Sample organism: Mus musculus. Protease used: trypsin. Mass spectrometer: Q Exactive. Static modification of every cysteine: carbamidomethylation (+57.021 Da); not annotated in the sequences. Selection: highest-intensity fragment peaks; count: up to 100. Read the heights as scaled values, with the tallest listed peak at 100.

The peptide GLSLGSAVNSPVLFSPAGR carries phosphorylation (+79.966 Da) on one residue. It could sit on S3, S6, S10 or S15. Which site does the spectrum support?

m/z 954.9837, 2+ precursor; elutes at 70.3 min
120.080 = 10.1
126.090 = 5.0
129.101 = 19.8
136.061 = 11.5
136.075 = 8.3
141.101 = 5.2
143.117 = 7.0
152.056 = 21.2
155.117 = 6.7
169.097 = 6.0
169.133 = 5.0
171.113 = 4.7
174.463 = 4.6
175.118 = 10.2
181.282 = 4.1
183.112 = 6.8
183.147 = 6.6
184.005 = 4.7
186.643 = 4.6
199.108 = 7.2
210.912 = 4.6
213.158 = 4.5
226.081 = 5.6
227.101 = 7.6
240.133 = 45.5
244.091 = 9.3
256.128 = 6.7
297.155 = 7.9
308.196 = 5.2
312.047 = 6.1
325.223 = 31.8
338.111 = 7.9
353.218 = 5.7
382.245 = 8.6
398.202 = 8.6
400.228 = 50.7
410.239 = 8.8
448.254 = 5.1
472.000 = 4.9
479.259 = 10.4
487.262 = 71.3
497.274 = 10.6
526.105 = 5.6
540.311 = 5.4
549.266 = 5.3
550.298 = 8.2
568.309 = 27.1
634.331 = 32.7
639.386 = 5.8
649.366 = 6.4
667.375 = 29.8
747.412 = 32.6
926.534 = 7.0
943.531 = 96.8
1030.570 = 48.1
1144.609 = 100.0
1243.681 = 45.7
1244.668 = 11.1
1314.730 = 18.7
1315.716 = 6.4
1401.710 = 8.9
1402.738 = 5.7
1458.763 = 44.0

For b3 at 338.111 and y15 at 1458.763, S3 gives a match and placement on S6 gives none. A fit to y10 at 1030.570, y11 at 1144.609 and y12 at 1243.681 is obtained with S3 and not with S10. The ions y5 at 487.262, y9 at 943.531 and y11 at 1144.609 fit S3 and not S15. The modification is assigned to S3: GLS[+79.9663]LGSAVNSPVLFSPAGR.

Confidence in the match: firm, 99%
Ion assignments:
- 175.118: y1 +R
- 400.228: y4 +PAG
- 487.262: y5 +S
- 634.331: y6 +F
- 747.412: y7 +L
- 943.531: y9 +PV
- 1030.570: y10 +S
- 1144.609: y11 +N
- 1243.681: y12 +V
- 1314.730: y13 +A
- 1458.763: y15 +GS
- 171.113: b2 +GL
- 338.111: b3 +S[+79.9663]
- 240.133: b3-H3PO4
- 353.218: b4-H3PO4
- 410.239: b5-H3PO4
- 497.274: b6-H3PO4
- 568.309: b7-H3PO4
- 667.375: b8-H3PO4
- 143.117: a2
- 141.101: int PA-CO
- 169.097: int PA
- 213.158: int VL
- 256.128: int SPA
- 398.202: int VNSP
- 120.080: F immonium